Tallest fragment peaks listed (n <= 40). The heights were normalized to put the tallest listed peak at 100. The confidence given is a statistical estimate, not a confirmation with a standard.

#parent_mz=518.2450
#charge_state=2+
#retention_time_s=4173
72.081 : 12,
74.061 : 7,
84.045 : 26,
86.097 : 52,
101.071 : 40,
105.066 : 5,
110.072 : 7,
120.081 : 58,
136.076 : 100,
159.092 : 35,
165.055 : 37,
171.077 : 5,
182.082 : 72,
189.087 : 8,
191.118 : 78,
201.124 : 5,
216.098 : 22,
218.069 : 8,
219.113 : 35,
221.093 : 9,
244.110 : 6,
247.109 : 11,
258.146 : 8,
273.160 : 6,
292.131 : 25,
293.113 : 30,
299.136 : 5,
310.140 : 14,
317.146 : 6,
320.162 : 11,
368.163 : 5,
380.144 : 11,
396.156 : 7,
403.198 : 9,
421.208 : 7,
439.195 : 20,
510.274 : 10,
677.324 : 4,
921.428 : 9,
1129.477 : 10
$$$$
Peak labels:
72.081  immonium V
74.061  immonium T
84.045  immonium Q-NH3
101.071  immonium Q
120.081  immonium F
136.076  immonium Y
171.077  int TS-H2O
182.082  y1
189.087  int TS
191.118  a2
201.124  int VT
216.098  int SQ
219.113  b2
221.093  int YG
258.146  int GVT
292.131  y2-H2O
293.113  y2-NH3
299.136  int TSQ-H2O
310.140  y2
317.146  int TSQ
320.162  int YGV
368.163  int FYG
380.144  y3-NH3
421.208  int YGVT
439.195  b4
Candidate sequences:
1) AFYGVTSQY, confident, 99%
Chemical formula: C49H66N10O15
Theoretical neutral mass: 1034.4709 Da
Matched intensity: 74%
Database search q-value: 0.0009
Protein match: Transcriptional enhancer factor TEF-1 (TEAD1, P28347)
Organism: Homo sapiens
Neutral mass: 1034.475 Da
Stretches of unproven order: A1-F2, Y3-G4, V5-S7

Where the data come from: organism=Homo sapiens. Sample conditions: extract: MHC class I immunoprecipitated peptides. The peptides were measured without protease digestion. Acquisition instrument: orbitrap.